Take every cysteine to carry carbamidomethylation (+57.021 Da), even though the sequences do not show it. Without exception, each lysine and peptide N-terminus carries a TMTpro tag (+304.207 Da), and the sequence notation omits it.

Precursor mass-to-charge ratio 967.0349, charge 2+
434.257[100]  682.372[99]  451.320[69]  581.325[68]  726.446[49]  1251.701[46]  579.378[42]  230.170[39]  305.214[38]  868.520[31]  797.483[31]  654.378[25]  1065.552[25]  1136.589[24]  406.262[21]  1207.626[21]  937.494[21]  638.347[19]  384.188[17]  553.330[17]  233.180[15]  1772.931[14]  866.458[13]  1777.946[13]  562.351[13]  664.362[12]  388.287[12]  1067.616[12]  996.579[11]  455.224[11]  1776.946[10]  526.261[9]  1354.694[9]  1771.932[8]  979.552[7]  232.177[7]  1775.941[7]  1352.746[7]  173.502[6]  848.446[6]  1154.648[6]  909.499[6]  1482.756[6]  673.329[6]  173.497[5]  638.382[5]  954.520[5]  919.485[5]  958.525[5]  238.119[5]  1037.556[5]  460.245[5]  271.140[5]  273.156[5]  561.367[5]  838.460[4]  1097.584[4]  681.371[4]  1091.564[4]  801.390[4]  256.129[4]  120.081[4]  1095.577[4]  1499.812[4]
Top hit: EFTPSAQAAFQK [0.99]
Modifications: only the fixed ones | Molecular formula: C76[13C]14H139N17[15N]4O25 | Theoretical neutral mass: 1932.0602 Da | Matched intensity: 82% | Bonds covered: 11 of 11 | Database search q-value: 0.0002 | Stretches of unproven order: none
Ion assignments: 120.081: F immonium, 238.119: int(PSA-H2O), 256.129: int(PSA), 271.140: int(AQA), 305.214: cleaved tag, 384.188: int(PSAQ), 406.262: a1, 434.257: b1, 451.320: y1, 455.224: int(PSAQA), 526.261: int(PSAQAA), 553.330: a2, 561.367: y2-H2O, 562.351: y2-NH3, 579.378: y2, 581.325: b2, 654.378: a3, 664.362: b3-H2O, 682.372: b3, 726.446: y3, 797.483: y4, 838.460: a5, 848.446: b5-H2O, 866.458: b5, 868.520: y5, 909.499: a6, 919.485: b6-H2O, 937.494: b6, 958.525: p-NH3++, 979.552: y6-NH3, 996.579: y6, 1037.556: a7, 1065.552: b7, 1067.616: y7, 1136.589: b8, 1154.648: y8, 1207.626: b9, 1251.701: y9, 1352.746: y10, 1354.694: b10, 1482.756: b11, 1499.812: y11

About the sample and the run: The sample analysed here came from Rattus norvegicus. Conditions of this sample: material: whole brain. Proteolysis was carried out with trypsin. These are HCD spectra acquired on Orbitrap Fusion.